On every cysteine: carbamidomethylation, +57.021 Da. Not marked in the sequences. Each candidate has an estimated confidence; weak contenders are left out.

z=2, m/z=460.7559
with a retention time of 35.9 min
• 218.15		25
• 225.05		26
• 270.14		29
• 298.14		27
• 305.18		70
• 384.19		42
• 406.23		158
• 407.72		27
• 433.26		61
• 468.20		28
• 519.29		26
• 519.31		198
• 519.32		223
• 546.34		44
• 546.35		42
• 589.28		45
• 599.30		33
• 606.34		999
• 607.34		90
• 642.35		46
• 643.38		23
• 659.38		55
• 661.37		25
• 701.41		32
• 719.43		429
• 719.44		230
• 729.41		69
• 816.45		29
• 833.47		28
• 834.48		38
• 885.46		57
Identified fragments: y2 +AK (218.15), y3 +S (305.18), y4 +T (406.23), y5 +L (519.31), y6 +S (606.34), y7 +I (719.43), y8 +N (833.47), y7-18 (701.41), y8-17 (816.45), b3-17 (298.14), b4-18 (384.19), b6-17 (599.30)
Best match: SNISLTSAK
Confidence: 99%
Precursor error: -0.2 ppm; Share of listed intensity explained: 64%; Bonds covered: 7 of 8; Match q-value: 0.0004; Observed mass: 919.497 Da; Order not shown by the fragments: A8-K9

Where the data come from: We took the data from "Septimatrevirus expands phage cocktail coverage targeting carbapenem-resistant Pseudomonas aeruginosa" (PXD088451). Digestion protease: trypsin. The spectra were recorded on timsTOF HT.